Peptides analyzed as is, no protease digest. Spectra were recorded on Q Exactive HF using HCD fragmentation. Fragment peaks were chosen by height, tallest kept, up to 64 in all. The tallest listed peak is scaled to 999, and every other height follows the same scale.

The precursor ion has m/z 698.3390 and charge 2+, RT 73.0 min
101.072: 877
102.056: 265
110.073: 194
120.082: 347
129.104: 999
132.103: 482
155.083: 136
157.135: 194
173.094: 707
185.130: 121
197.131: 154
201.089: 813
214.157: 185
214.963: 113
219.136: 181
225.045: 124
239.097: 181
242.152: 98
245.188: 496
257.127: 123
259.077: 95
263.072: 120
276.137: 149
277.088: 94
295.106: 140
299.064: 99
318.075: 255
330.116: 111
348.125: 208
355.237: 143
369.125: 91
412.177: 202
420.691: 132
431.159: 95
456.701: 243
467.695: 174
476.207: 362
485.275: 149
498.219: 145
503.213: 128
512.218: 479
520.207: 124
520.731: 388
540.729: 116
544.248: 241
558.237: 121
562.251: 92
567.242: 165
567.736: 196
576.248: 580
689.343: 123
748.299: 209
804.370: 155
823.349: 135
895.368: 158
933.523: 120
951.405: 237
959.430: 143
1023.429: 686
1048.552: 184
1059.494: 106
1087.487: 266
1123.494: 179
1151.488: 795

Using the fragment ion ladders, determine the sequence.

Precursor (2+) at m/z 698.3390: neutral mass 1394.663 Da.

y ions in order from the C-terminus, measured from water plus a proton (19.018):
y1 132.103: +113.085 = L/I
y2 245.188: +113.085 = L/I
y ion 933.523: +688.335 = an open gap
y ion 1048.552: +115.029 = D
Last y ion to MH+: 347.12 = an open gap

The b series goes from the N-terminus, and its starting value is a proton (1.007):
b2 201.089: +200.082 = possibly A + E, or C + P (order not shown)
b3 348.125: +147.036 = M(+15.99)
b ion 748.299: +400.174 = an open gap
b ion 895.368: +147.069 = F
b ion 1023.429: +128.061 = Q
b ion 1151.488: +128.059 = Q
Gap between the last b ion and the whole peptide (MH+, less water): 226.17 = maybe L/I + L/I

Joining the ladders at b 748.299 and y 933.523: 285.14 = possibly E + R, or V + W (order not shown)

Sequence with mass gaps: <200.082>M(+15.99)D<285.14>FQQLL. L is written for L/I.

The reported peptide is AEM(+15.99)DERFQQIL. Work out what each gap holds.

200.082: AE, 200.080 by calculation
285.14: ER, 285.144 by calculation
Its calculated mass is 1394.650 Da, and the precursor gives 1394.663.

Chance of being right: 0.99
Ions assigned: {"imm Q": 101.072, "imm E": 102.056, "imm F": 120.082, "y1": 132.103, "a2": 173.094, "b2": 201.089, "QI-CO internal": 214.157, "QI internal": 242.152, "y2": 245.188, "QQ internal": 257.127, "EM(+15.99)-H2O internal": 259.077, "M(+15.99)D internal": 263.072, "FQ internal": 276.137, "EM(+15.99) internal": 277.088, "b3-H2O": 330.116, "b3": 348.125, "y3-H2O": 355.237, "b8-H2O++": 503.213, "b8++": 512.218, "b9-H2O++": 567.242, "b9-NH3++": 567.736, "b9++": 576.248, "b6": 748.299, "b7": 895.368, "y7": 933.523, "b8-CH4SO": 959.430, "b8": 1023.429, "y8": 1048.552, "b9-CH4SO": 1087.487, "a9": 1123.494, "b9": 1151.488}